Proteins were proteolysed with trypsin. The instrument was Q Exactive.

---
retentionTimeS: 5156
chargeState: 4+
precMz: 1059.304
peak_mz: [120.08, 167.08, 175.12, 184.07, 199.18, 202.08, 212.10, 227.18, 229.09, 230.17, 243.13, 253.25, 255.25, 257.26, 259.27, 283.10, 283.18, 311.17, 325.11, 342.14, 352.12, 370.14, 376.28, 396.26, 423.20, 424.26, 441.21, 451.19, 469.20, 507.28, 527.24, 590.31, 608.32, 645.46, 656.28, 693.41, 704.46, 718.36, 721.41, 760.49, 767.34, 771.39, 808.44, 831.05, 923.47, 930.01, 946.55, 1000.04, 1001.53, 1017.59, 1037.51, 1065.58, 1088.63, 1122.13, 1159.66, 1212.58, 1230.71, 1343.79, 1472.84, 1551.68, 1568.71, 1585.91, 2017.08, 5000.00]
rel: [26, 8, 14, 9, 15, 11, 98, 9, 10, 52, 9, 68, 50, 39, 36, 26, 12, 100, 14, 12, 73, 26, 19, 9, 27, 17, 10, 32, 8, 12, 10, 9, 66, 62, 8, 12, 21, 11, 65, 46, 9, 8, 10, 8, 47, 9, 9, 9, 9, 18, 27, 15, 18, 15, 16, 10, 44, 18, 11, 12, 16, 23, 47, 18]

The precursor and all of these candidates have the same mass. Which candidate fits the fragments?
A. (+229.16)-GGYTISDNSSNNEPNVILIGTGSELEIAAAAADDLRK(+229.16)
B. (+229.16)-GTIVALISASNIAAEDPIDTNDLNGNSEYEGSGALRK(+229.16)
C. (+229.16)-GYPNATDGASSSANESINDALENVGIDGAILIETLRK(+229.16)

A. b and y ions matched to peaks: 22 for A, 2 for B and 2 for C.

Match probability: 99%
Peak labels: 184.07 internal NS-H2O; 199.18 internal IL-CO; 202.08 internal NS; 212.10 internal PN; 227.18 internal IL; 230.17 intact tag; 243.13 internal EL; 311.17 internal PNV; 376.28 y1; 424.26 internal PNVI; 507.28 b3; 590.31 b4-H2O; 608.32 b4; 645.46 y3; 693.41 a5; 721.41 b5; 760.49 y4; 808.44 b6; 923.47 b7; 930.01 y16^2; 946.55 y6; 1000.04 y18-H2O^2; 1017.59 y7; 1037.51 b8; 1065.58 y19^2; 1088.63 y8; 1122.13 y20^2; 1159.66 y9; 1230.71 y10; 1343.79 y11; 1472.84 y12; 1551.68 b13-NH3; 1568.71 b13; 1585.91 y13; 2017.08 y18